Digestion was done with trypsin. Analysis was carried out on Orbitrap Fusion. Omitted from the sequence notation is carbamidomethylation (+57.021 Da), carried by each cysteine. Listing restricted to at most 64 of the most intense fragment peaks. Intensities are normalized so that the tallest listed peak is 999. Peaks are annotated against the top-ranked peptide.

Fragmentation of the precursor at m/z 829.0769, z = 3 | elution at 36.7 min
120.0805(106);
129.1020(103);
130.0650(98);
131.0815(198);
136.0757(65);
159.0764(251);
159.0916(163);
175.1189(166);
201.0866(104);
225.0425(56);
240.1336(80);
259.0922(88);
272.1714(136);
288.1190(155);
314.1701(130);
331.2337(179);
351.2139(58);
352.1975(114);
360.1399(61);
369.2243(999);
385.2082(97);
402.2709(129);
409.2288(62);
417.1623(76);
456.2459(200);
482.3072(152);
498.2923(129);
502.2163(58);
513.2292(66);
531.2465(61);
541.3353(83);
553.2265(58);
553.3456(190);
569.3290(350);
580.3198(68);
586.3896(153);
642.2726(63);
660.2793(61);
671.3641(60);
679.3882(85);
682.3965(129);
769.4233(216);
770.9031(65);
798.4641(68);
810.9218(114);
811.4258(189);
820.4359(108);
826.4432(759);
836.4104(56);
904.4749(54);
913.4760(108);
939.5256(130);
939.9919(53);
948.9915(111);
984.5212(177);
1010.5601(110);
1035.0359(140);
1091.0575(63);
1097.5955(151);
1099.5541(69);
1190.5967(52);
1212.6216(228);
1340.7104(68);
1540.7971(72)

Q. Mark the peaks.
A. y1 at 175.12, y2 at 272.17, y3 at 369.22, y4 at 482.31, y5 at 553.35, y7 at 769.42, y8 at 826.44, y9 at 939.53, y10 at 1010.56, y11 at 1097.60, y12 at 1212.62, y13 at 1340.71, y15 at 1540.80, y15++ at 770.90, y16++ at 820.44, y17++ at 913.48, y18++ at 948.99, y19++ at 984.52, y20++ at 1035.04, y21++ at 1099.55, b2 at 159.08, b3 at 288.12, b4 at 417.16, b7 at 660.28, y3-H2O at 351.21, y3-NH3 at 352.20, y16-H2O++ at 811.43, y17-H2O++ at 904.47, y18-H2O++ at 939.99, y23-H2O++ at 1190.60, b7-H2O at 642.27, a2 at 131.08, int. AE at 201.09, int. EE at 259.09, int. EAL at 314.17, int. EET at 360.14, imm(W) at 159.09

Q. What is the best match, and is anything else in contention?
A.
1) SAEETAAWVAEKDSALGSEALPPR [firm]

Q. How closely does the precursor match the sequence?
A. Calculated m/z: 829.0784; error: -1.8 ppm.

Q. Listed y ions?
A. y1, y2, y3, y4, y5, y7, y8, y9, y10, y11, y12, y13, y15, y16, y17, y18, y19, y20 and y21.